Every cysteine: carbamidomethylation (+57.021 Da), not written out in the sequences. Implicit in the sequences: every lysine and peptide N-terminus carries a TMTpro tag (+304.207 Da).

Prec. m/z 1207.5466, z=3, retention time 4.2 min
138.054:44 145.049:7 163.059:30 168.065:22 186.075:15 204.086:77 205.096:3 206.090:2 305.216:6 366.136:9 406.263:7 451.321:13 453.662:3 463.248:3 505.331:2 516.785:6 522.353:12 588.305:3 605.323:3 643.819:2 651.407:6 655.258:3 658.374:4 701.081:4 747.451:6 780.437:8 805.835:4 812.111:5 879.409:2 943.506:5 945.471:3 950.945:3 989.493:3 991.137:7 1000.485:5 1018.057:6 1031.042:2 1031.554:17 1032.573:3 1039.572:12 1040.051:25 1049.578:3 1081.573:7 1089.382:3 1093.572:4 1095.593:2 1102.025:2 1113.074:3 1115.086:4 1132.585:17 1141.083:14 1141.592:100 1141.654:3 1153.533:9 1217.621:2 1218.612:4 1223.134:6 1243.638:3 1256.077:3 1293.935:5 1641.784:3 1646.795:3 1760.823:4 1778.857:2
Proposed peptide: TVLEN(HexNAc2Hex7)STSYEEAK at M+1
Conf.: 0.90
Next best: nothing close
PTMs: an N-glycan of composition HexNAc2Hex7 on N5
Elemental formula: C136[13C]14H245N19[15N]4O77
Theoretical neutral mass: 3618.6314 Da
Protein match: Acid ceramidase (ASAH1, Q13510)
Protein positions: 255-267
Taxon: Homo sapiens
Measured neutral mass: 3619.618 Da (M+1 peak)
Order taken from the database: L3-E4, S6-T7
What each peak is: 138.05 HexNAc fragment oxonium | 168.07 HexNAc-2H2O oxonium | 186.08 HexNAc-H2O oxonium | 204.09 HexNAc oxonium | 305.22 cleaved tag | 366.14 HexHexNAc oxonium | 406.26 b1 | 451.32 y1 | 463.25 y5-H2O^2 | 505.33 b2 | 522.35 y2 | 651.41 y3 | 747.45 b4 | 780.44 y4 | 943.51 y5 | 991.14 Y5^3 | 1031.55 b7-H2O | 1032.57 b7-NH3 | 1040.05 Y0^2 | 1049.58 b7 | 1141.59 Y1^2 | 1218.61 y8

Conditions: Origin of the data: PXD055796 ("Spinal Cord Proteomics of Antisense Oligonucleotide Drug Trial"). The sample derives from Homo sapiens. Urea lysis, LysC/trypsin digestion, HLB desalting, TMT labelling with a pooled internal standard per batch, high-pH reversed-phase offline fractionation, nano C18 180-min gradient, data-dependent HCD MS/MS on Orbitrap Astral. The sample: run type: fraction series; material: spinal cord tissue; extract: high-pH reversed-phase peptide fraction; fraction: 55. The proteins had been digested by trypsin. Acquisition details: instrument Orbitrap Astral, fragmentation HCD.